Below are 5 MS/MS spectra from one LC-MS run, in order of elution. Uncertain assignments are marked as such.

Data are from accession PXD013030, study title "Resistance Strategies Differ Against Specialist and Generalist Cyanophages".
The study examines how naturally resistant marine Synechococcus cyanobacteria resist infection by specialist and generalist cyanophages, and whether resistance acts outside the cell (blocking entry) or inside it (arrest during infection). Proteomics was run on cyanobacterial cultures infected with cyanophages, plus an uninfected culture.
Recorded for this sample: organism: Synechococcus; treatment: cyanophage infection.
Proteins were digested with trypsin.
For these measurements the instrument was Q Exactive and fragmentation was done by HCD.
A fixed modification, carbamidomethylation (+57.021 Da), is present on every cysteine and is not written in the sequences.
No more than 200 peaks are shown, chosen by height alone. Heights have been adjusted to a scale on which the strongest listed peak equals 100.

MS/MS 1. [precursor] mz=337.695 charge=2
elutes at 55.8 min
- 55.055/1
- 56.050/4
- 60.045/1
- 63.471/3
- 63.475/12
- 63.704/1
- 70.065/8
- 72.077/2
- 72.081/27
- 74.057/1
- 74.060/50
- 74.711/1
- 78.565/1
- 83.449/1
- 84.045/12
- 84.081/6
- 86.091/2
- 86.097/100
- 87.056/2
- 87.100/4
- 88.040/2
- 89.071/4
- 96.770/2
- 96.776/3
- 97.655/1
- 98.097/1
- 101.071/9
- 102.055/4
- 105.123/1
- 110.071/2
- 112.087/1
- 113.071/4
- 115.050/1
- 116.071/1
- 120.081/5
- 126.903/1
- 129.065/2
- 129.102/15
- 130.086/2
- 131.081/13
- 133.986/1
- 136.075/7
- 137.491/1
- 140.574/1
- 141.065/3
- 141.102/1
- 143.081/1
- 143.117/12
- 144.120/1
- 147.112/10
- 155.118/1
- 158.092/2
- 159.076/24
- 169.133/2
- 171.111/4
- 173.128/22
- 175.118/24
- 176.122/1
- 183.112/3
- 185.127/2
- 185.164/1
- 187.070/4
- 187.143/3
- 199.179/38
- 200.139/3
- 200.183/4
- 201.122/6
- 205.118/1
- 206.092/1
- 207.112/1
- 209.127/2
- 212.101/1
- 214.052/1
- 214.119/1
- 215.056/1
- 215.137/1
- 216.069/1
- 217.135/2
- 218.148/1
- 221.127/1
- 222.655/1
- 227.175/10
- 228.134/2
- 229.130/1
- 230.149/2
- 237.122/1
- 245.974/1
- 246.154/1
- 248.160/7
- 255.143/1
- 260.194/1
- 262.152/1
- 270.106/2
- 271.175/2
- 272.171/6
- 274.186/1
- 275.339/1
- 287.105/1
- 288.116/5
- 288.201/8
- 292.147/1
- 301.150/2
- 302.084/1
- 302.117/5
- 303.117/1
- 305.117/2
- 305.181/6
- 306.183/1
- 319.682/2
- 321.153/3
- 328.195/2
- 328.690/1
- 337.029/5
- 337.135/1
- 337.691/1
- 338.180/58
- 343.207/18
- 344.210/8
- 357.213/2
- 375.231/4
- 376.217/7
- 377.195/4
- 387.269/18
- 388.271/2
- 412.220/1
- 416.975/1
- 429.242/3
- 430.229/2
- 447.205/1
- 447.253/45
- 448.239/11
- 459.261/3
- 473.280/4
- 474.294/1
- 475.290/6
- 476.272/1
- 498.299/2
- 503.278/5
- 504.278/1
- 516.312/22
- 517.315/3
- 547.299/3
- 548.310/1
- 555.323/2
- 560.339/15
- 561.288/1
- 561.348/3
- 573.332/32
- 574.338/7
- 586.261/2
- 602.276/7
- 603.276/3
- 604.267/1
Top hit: unidentified

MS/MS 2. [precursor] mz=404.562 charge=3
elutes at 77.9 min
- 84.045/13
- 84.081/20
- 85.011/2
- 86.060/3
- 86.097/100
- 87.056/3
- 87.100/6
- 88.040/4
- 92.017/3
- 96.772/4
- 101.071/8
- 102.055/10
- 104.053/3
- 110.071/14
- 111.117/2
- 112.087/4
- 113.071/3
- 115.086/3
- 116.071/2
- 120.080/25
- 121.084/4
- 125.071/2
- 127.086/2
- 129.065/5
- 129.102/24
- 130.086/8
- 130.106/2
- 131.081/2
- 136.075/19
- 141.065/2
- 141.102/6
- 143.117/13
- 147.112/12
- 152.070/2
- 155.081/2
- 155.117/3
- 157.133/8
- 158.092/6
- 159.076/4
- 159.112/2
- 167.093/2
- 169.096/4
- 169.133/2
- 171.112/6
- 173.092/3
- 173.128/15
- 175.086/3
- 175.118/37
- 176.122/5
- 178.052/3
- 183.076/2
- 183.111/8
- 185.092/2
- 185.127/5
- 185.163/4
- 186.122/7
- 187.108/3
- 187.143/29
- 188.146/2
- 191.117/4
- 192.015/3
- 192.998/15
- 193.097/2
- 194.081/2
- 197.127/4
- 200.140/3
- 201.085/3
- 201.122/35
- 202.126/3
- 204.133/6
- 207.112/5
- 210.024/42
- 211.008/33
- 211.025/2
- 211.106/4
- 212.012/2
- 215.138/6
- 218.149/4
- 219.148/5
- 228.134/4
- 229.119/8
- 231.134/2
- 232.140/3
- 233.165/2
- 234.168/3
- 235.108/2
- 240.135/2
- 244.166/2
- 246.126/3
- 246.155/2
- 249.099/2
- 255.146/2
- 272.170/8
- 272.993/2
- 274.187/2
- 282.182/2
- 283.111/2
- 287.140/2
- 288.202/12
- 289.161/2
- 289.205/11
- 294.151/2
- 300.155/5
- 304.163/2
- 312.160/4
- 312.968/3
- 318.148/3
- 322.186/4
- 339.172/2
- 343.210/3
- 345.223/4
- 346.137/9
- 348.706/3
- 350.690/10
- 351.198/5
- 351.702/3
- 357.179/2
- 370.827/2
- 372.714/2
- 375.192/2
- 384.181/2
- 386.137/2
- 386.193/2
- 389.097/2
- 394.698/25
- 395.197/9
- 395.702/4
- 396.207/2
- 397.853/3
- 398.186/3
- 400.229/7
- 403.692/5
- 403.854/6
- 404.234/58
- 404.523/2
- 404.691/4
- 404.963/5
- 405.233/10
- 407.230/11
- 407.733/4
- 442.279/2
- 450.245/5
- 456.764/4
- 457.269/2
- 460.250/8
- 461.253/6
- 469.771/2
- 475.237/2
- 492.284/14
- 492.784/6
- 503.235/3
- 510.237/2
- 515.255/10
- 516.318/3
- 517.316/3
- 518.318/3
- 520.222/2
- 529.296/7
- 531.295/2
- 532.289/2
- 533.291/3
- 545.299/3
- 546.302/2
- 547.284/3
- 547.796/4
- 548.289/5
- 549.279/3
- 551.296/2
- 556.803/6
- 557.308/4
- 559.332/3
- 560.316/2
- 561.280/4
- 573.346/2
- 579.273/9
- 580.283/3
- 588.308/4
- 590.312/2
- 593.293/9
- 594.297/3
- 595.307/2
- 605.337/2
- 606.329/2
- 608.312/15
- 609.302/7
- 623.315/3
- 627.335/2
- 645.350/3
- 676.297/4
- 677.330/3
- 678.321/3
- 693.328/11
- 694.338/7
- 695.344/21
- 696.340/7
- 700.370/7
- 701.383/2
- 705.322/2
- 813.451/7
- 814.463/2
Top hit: unknown

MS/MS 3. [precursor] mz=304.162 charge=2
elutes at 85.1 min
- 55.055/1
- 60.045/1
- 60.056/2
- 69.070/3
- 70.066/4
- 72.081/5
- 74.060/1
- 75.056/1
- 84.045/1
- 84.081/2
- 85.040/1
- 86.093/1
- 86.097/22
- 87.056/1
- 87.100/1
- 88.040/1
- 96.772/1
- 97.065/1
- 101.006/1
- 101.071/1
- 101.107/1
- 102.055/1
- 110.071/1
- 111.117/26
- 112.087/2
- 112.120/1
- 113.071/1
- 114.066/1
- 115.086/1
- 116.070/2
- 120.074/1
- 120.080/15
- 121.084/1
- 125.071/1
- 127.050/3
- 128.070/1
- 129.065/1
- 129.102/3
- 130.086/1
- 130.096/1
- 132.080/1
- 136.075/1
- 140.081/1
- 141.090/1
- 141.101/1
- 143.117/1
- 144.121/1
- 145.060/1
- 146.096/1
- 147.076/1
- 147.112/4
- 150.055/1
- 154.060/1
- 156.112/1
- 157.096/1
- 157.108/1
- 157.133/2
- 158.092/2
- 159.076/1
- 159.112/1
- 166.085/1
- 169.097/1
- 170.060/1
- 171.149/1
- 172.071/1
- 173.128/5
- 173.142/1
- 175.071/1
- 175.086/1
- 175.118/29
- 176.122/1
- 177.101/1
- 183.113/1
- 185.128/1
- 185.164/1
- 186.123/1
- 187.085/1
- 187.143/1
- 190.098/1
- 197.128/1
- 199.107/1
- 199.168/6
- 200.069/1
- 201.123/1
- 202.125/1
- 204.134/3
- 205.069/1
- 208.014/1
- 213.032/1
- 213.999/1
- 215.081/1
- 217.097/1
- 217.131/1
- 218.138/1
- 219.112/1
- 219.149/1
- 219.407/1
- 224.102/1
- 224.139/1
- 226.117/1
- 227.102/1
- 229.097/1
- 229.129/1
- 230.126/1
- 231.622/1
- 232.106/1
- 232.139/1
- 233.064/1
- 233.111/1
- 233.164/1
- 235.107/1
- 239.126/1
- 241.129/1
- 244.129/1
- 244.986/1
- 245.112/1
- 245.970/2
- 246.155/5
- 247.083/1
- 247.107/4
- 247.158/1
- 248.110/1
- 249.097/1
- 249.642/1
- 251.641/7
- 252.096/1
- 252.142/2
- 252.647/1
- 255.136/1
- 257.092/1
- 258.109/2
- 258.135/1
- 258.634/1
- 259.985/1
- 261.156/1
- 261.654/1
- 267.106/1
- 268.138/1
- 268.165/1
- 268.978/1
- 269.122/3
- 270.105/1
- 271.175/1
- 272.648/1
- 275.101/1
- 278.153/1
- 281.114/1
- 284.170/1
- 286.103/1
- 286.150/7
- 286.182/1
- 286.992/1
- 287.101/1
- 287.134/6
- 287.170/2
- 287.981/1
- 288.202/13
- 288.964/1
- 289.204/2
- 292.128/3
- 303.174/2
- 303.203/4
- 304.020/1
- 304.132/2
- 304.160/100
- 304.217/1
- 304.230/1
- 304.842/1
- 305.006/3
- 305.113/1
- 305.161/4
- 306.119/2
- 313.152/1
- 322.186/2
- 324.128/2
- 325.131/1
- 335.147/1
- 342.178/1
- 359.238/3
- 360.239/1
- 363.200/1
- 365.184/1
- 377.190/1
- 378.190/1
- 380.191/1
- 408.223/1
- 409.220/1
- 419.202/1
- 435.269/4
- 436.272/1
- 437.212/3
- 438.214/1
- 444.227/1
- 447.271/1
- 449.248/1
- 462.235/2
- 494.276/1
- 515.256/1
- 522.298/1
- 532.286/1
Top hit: none found

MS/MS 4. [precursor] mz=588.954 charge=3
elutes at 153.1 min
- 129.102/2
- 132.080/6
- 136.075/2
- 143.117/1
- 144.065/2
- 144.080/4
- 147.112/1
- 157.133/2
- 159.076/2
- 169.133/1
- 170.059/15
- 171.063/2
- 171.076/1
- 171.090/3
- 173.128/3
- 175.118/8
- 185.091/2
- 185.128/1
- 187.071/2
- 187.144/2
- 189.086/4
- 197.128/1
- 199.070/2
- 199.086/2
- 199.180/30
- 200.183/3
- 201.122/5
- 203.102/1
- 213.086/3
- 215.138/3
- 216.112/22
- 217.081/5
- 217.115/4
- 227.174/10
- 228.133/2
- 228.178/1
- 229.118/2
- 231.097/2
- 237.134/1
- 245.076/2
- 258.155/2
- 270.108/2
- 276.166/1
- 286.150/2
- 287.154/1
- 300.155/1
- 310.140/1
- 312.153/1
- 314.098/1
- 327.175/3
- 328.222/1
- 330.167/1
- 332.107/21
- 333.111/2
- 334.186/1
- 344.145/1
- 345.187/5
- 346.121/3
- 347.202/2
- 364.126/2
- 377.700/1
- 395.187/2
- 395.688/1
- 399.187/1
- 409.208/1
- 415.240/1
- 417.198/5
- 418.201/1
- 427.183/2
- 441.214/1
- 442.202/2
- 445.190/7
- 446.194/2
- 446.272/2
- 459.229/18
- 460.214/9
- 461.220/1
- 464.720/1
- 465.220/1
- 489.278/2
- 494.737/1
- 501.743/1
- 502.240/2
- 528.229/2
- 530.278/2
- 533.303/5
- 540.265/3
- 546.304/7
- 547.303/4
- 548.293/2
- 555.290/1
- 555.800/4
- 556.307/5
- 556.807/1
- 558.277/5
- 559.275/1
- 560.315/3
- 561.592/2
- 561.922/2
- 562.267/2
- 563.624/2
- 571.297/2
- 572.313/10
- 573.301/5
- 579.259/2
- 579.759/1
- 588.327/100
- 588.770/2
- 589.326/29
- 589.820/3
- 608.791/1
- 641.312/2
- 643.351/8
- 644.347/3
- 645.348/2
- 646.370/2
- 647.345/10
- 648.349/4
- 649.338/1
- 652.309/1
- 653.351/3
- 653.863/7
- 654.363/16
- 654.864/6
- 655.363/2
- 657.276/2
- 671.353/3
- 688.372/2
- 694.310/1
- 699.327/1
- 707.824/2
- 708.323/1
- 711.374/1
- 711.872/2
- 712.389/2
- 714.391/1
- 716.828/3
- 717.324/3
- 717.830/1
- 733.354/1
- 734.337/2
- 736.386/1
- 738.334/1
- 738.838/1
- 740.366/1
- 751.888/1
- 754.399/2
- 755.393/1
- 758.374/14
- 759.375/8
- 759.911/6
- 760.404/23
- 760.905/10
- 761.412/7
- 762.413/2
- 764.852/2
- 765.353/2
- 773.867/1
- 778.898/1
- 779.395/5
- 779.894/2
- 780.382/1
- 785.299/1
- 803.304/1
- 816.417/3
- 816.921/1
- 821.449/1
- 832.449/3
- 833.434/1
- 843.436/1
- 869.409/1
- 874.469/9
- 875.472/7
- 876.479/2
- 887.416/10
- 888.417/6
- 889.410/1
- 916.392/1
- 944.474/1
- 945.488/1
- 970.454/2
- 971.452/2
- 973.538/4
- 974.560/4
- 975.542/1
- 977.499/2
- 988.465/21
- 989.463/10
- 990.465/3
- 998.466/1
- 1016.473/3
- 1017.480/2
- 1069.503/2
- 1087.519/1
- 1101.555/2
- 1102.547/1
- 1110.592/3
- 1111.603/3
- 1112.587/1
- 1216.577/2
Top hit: unidentified

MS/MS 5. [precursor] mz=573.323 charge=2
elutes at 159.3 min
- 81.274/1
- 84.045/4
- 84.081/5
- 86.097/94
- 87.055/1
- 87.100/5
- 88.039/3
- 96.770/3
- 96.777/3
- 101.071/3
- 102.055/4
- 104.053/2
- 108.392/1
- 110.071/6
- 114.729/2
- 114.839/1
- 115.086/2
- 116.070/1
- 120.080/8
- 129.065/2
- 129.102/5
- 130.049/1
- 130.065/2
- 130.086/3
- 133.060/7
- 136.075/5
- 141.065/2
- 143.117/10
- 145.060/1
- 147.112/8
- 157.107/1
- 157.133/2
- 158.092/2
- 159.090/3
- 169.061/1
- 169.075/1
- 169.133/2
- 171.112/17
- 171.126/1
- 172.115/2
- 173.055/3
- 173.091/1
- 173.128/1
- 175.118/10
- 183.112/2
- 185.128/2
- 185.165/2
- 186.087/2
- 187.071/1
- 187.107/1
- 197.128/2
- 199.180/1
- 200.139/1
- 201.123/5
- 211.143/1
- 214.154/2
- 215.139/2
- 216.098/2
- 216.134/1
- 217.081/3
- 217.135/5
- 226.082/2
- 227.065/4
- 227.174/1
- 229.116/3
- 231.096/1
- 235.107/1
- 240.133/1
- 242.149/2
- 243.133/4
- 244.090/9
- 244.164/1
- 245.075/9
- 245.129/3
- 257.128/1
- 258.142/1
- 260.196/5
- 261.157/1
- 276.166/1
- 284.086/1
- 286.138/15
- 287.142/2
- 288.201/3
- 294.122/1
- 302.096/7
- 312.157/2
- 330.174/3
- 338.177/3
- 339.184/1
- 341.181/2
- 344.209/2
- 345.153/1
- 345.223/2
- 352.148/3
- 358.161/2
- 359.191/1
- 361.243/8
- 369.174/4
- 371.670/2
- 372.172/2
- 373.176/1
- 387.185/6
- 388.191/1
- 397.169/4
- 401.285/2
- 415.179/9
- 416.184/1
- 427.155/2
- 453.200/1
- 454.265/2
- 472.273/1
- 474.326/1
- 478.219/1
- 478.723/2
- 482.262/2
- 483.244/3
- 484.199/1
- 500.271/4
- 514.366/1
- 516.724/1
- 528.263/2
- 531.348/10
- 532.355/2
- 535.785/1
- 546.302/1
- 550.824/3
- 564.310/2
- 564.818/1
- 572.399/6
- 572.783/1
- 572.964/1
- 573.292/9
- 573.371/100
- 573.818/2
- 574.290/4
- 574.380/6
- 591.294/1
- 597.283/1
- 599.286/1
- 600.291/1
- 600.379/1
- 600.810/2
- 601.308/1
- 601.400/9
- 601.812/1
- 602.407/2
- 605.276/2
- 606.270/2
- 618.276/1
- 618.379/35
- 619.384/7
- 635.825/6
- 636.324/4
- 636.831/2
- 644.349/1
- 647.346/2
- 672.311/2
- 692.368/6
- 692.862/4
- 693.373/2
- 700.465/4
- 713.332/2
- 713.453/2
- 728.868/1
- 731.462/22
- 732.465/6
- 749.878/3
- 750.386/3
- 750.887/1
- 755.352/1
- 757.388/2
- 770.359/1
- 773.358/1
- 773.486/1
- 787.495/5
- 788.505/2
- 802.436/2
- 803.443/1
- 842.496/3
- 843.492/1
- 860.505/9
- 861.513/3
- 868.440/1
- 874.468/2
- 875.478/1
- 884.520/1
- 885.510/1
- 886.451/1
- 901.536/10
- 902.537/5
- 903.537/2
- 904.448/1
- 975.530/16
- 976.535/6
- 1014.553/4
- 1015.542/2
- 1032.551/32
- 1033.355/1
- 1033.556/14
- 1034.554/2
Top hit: no peptide assigned